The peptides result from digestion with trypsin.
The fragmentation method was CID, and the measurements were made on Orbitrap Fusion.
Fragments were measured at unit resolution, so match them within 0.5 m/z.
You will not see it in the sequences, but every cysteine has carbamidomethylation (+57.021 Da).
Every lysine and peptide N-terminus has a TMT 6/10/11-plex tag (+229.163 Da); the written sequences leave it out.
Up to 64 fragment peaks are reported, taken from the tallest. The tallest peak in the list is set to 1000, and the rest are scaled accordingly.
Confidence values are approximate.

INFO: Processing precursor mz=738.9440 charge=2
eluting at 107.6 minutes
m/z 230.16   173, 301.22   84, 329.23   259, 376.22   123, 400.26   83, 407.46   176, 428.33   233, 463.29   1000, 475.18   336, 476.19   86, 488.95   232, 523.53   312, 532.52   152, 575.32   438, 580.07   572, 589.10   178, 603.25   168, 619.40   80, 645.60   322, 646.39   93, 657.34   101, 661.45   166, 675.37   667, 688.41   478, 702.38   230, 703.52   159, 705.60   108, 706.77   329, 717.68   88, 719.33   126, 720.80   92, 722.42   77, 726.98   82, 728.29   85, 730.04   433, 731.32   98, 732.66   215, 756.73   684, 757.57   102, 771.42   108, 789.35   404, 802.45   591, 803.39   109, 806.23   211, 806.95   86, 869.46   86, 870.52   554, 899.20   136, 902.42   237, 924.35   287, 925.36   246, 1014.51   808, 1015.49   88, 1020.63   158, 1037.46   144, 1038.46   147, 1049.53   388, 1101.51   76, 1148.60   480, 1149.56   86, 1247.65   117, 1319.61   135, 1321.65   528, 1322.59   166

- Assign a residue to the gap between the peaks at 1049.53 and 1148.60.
  The step is 99.07; valine (V) has residue mass 99.07 and matches it.

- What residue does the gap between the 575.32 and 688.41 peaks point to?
  Gap 113.09: leucine or isoleucine (L/I), residue mass 113.08.

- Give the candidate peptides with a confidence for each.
  VVFLNPDSK - firm

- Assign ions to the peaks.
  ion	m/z
a(1)	301.22
b(1)	329.23
y(1)	376.22
a(2)	400.26
b(2)	428.33
y(2)	463.29
b(3)	575.32
y(4)-H2O	657.34
y(4)	675.37
b(4)	688.41
precursor-H2O++	730.04
y(5)-H2O	771.42
y(5)	789.35
b(5)	802.45
b(5) M+1	803.39
y(6)	902.42
b(7)	1014.51
b(7) M+1	1015.49
y(7)	1049.53
b(8)	1101.51
y(8)	1148.60
y(8) M+1	1149.56

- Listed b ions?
  b1, b2, b3, b4, b5, b7 and b8.

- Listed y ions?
  y1, y2, y4, y5, y6, y7 and y8.